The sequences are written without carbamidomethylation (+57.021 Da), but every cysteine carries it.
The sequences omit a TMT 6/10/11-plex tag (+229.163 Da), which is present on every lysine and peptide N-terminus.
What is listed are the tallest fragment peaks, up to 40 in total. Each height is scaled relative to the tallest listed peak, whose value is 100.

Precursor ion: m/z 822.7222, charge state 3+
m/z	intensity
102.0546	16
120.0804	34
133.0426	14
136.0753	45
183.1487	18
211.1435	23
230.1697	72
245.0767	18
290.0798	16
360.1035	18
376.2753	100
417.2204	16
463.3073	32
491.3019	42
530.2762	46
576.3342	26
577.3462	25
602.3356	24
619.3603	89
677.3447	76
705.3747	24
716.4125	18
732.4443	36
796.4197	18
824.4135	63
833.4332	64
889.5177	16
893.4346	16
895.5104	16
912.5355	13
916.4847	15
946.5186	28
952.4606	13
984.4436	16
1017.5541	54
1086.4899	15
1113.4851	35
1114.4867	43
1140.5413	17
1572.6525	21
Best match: GNEFFCEVDEDYIQDK - 0.99
Modifications: only the fixed ones
Formula: C103[13C]8H162N22[15N]2O37S
Intensity explained: 65%
Cleavages seen: 10 of 15
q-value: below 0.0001
From protein: Casein kinase II subunit beta (A0ABI7ZHL7)
Ions assigned: y1 at 376.2753, y3 at 619.3603, b4 at 677.3447, tag ion at 230.1697, b5 at 824.4135, b3 at 530.2762, Y immonium at 136.0753, b7 M+1 at 1114.4867, y2 at 491.3019, y4 at 732.4443, b7 at 1113.4851, F immonium at 120.0804, y3-NH3 at 602.3356, int DE at 245.0767, a5 at 796.4197, int DED at 360.1035, int CE at 290.0798, E immonium at 102.0546, b6 at 984.4436, y5 at 895.5104, C(cam) immonium at 133.0426
Likely also present: FAQEQIAPLVSTMDENSK [z=3] - y2 at 463.3073, b3 at 576.3342, y3 at 577.3462, b4 at 705.3747, b5 at 833.4332, b6 at 946.5186, y6 at 952.4606, b7 at 1017.5541, y8 at 1140.5413

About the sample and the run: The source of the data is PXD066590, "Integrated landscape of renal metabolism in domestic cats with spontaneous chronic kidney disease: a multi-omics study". In terms of species, the sample is from Felis catus. The study profiles metabolic reprogramming in the kidneys of domestic cats with spontaneous chronic kidney disease, comparing healthy controls, early-stage (IRIS 1/2) and late-stage (IRIS 3/4) CKD. Renal cortex and medulla proteomes were measured with TMT 6-plex multiplexing, with pooled reference channels in every set, alongside serum metabolomics and tissue RNA-seq. Conditions of this sample: material: kidney cortex. Proteins were digested with trypsin. Instrument | Orbitrap Fusion Lumos.